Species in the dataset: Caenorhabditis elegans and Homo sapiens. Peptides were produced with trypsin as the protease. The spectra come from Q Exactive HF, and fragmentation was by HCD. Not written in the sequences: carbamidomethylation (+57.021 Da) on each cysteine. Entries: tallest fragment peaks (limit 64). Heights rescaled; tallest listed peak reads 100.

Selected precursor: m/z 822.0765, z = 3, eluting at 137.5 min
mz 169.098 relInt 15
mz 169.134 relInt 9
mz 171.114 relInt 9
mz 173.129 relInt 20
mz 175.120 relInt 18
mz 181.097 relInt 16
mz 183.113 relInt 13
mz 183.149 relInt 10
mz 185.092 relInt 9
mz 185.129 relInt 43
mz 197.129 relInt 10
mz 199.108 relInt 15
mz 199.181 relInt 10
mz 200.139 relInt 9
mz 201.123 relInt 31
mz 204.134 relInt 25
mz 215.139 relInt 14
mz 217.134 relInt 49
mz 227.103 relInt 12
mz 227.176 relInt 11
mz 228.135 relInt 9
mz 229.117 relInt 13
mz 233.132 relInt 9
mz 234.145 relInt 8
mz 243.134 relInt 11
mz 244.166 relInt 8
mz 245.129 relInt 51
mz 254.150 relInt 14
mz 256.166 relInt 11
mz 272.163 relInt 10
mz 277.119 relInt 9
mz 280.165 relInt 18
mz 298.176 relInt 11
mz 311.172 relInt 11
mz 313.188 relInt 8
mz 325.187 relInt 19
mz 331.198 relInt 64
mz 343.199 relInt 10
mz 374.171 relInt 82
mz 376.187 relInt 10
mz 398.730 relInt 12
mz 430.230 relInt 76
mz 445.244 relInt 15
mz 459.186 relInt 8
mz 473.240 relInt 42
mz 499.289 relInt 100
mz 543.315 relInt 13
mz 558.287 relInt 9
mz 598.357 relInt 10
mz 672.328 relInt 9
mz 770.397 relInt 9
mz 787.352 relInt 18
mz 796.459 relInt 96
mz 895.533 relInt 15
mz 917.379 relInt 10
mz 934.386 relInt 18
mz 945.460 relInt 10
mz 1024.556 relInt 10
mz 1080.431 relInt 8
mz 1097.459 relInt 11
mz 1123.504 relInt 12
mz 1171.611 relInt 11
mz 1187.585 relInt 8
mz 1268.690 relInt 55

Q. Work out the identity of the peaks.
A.
| m/z | ion |
|---|---|
| 169.098 | int PA |
| 169.134 | int VP-28 |
| 171.114 | int PT-28 |
| 173.129 | a2 |
| 181.097 | int PT-18 |
| 183.113 | b2-18 |
| 185.092 | int PS |
| 197.129 | int VP |
| 199.108 | int PT |
| 201.123 | b2 |
| 217.134 | int PF-28 |
| 229.117 | int EV |
| 234.145 | y2 |
| 245.129 | int PF |
| 277.119 | int FE |
| 280.165 | int VPT-18 |
| 298.176 | int VPT |
| 311.172 | b3-18 |
| 313.188 | y3-18 |
| 331.198 | y3 |
| 374.171 | int PFE |
| 376.187 | int FEV |
| 398.730 | y8^2+ |
| 459.186 | int QTND |
| 473.240 | int VPFE |
| 499.289 | y5 |
| 558.287 | b5 |
| 598.357 | y6 |
| 672.328 | b6 |
| 787.352 | b7 |
| 796.459 | y8 |
| 895.533 | y9 |
| 917.379 | b8-17 |
| 934.386 | b8 |
| 945.460 | y17-17^2+ |
| 1024.556 | y10 |
| 1080.431 | b9-17 |
| 1097.459 | b9 |
| 1268.690 | y12 |

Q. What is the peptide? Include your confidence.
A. {"VTQQTNDM[+15.9949]YVPFEVPTVPAPSK": "99%"}

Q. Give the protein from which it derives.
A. GMP reductase (gmpr-1, O16294, Caenorhabditis elegans), residues 337 to 358.

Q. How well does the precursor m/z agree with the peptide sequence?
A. From the calculated m/z, 822.0737, an error of +3.4 ppm follows.